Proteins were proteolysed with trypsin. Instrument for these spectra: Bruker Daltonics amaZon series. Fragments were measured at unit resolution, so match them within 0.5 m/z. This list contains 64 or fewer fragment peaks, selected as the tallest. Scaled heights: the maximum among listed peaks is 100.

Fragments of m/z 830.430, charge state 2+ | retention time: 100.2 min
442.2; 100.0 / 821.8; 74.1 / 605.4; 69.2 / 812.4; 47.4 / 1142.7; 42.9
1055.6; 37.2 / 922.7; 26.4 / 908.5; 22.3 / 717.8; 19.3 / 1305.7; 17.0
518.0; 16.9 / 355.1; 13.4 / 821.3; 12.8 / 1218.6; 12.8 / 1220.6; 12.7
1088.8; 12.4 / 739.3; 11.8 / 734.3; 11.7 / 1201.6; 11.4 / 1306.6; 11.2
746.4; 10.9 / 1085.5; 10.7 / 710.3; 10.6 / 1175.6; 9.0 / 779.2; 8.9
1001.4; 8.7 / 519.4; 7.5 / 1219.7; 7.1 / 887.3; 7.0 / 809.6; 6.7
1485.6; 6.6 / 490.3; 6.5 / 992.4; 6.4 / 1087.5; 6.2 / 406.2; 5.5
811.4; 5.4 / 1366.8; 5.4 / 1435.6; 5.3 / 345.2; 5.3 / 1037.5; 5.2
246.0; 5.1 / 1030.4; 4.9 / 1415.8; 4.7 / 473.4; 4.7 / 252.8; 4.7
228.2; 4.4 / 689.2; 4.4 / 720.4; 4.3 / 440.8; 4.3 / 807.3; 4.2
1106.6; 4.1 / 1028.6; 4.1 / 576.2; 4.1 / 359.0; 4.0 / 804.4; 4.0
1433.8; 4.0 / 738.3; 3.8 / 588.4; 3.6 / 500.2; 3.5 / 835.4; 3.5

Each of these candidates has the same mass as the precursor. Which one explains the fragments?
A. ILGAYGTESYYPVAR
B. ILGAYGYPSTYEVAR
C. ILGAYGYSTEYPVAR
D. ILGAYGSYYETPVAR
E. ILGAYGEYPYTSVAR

Choice C, ILGAYGYSTEYPVAR. Matches among the b and y ions: 15 for A, 14 for B, 19 for C, 15 for D and 11 for E.

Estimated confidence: 0.99
Identified fragments:
y2-H2O: 228.2
y2: 246.0
y3: 345.2
b4: 355.1
y4: 442.2
a5: 490.3
b5-H2O: 500.2
y5-NH3: 588.4
y5: 605.4
y13++: 717.8
b7-H2O: 720.4
y6: 734.3
b7: 738.3
b8-H2O: 807.3
prec-H2O++: 821.8
y7: 835.4
b9-H2O: 908.5
y8: 922.7
b10-H2O: 1037.5
b10: 1055.6
y9: 1085.5
y10: 1142.7
b11: 1218.6
b11 isotope: 1219.7
y11: 1305.7
y11 isotope: 1306.6
y13-H2O: 1415.8
y13: 1433.8
b14: 1485.6